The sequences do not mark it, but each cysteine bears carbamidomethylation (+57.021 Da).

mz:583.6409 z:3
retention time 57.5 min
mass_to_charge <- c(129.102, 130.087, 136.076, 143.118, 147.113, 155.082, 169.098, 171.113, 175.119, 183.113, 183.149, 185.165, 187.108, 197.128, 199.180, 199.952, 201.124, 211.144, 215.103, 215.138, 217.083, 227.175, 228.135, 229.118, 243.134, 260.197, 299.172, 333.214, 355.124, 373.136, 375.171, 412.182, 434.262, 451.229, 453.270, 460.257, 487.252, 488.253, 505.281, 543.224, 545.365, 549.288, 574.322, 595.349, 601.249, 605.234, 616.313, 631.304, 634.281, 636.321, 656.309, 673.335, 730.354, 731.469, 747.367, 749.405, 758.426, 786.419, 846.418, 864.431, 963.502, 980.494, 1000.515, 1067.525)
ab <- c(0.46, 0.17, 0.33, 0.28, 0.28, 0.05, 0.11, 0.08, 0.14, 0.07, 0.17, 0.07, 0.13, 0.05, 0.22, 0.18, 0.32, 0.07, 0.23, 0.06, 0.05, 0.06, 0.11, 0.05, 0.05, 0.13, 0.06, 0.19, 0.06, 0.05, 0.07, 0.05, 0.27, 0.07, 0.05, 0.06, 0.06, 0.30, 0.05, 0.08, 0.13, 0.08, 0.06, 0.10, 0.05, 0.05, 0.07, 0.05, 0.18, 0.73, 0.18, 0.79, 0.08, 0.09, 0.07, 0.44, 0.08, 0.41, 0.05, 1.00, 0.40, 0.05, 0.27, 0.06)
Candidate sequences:
* KDMIQGIVDLSDTSVK (confidence 99%)
Modifications: none
Precursor mass error: -1.0 ppm
Bond coverage: 12 of 15
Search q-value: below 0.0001
Protein: HlyC/CorC family transporter (FUT82_15075, A0A0B7GTP3)
Neutral mass: 1747.901 Da
Peak identities:
- y1-H2O, 129.102
- y1-NH3, 130.087
- int GI-CO, 143.118
- y1, 147.113
- int SV-H2O, 169.098
- int GI, 171.113
- int LS-H2O, 183.113
- int SV, 187.108
- int LS, 201.124
- int VD, 215.103
- int DT, 217.083
- int DL, 229.118
- int IQG, 299.172
- y3, 333.214
- b3, 375.171
- y4, 434.262
- a4, 460.257
- b4, 488.253
- y5, 549.288
- b5, 616.313
- y6, 636.321
- b6-NH3, 656.309
- b6, 673.335
- y7, 749.405
- a7, 758.426
- b7, 786.419
- y8-H2O, 846.418
- y8, 864.431
- y9, 963.502
- b9, 1000.515

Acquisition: Sample conditions: organism: Treponema phagedenis; material: cell pellet. Proteins were subjected to digestion with trypsin. Mass spectrometer used: Q Exactive.